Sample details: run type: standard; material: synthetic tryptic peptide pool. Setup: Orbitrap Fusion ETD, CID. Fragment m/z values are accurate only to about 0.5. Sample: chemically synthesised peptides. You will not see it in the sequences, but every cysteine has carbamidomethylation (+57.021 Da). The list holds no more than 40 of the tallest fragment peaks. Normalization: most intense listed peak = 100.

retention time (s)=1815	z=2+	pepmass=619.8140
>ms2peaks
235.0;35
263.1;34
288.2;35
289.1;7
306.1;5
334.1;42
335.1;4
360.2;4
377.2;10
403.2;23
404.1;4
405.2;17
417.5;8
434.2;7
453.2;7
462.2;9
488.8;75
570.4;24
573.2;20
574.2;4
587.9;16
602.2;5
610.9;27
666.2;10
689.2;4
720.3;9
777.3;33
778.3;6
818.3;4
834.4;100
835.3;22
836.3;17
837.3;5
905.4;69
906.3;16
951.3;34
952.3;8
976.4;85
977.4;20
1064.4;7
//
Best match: VYAAGGM(+15.99)GLDLR (very high, 99%)
Modified residues: oxidation on M7
Mass error: +0.8 ppm
Share of listed intensity explained: 92%
Observed mass: 1237.613 Da
Ion assignments:
  288.2 y2
  403.2 y3
  573.2 y5
  720.3 y6
  777.3 y7
  834.4 y8
  905.4 y9
  453.2 y9²⁺
  976.4 y10
  488.8 y10²⁺
  570.4 y11²⁺
  263.1 b2
  334.1 b3
  405.2 b4
  462.2 b5
  666.2 b7
  951.3 b10
  1064.4 b11
  818.3 b9-H2O
  235.0 a2
  306.1 a3
  377.2 a4
  434.2 a5
  610.9 precursor-H2O²⁺
  404.1 y3 isotope
  574.2 y5 isotope
  778.3 y7 isotope
  835.3 y8 isotope
  906.3 y9 isotope
  952.3 b10 isotope
  977.4 y10 isotope